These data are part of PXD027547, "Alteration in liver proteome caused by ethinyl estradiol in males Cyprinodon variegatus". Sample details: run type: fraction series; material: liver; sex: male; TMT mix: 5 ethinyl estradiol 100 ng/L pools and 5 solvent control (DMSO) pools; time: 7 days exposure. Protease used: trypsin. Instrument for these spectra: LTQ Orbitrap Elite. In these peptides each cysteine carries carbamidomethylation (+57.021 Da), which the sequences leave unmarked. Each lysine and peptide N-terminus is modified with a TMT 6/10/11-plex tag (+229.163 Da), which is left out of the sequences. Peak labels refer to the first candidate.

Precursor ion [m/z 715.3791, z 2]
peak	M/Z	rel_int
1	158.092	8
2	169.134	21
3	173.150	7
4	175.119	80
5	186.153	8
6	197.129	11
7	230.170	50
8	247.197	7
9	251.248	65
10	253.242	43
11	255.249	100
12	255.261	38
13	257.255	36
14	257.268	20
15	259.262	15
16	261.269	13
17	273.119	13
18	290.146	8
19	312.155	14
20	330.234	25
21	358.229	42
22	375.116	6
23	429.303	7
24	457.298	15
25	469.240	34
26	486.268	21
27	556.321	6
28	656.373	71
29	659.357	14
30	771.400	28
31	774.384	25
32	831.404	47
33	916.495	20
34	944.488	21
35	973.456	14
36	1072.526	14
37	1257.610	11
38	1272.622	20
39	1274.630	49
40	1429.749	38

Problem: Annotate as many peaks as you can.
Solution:
mz,ion
175.119,y1
656.373,y6
230.170,whole tag
831.404,b6
358.229,b1
1429.749,p
469.240,y4-NH3
771.400,y7
330.234,a1
774.384,b5
486.268,y4
169.134,internal PV-CO
944.488,b7
916.495,a7
457.298,b2
973.456,y9
312.155,internal PVD
659.357,b4
1072.526,y10
273.119,y2-NH3
197.129,internal PV
290.146,y2
158.092,y1-NH3
429.303,a2
375.116,internal SDDG

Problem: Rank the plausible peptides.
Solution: QVSDDGLPVDR (confidence 0.99)